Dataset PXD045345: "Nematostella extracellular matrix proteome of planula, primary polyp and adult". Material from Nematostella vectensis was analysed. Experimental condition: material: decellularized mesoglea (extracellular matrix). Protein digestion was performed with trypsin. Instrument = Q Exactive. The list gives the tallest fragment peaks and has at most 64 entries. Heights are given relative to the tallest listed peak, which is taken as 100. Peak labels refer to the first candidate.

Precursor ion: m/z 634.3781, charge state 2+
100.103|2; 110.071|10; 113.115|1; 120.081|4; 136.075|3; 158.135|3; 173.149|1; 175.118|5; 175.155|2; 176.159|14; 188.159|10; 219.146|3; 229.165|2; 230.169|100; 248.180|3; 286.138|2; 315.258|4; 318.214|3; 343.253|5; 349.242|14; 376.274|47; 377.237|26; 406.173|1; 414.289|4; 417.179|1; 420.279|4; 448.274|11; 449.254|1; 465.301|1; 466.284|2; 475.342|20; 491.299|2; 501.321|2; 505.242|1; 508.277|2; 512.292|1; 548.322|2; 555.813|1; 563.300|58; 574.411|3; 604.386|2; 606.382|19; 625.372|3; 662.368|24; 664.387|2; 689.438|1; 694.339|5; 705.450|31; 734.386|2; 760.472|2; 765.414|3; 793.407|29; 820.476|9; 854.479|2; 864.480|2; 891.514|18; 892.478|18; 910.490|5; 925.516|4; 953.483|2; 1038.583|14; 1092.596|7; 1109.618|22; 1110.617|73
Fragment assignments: 120.081 -> Imm-F | 230.169 -> intact tag | 286.138 -> int ADV | 349.242 -> a1 | 376.274 -> y1 | 377.237 -> b1 | 417.179 -> int ADVM | 420.279 -> a2 | 448.274 -> b2 | 475.342 -> y2 | 563.300 -> b3 | 606.382 -> y3 | 625.372 -> parent-H2O^2 | 662.368 -> b4 | 705.450 -> y4 | 765.414 -> a5 | 793.407 -> b5 | 820.476 -> y5 | 864.480 -> a6 | 891.514 -> y6 | 892.478 -> b6
Top candidate: (tmt)-FADVMVK(tmt) [0.98]
Formula: C53[13C]8H100N10[15N]2O14S
Calculated mass: 1266.7412 Da
Precursor error: +0.4 ppm
Explained intensity: 65%
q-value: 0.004
Taxon: Nematostella vectensis
Observed mass: 1266.742 Da
Order not fixed by the main ion series: none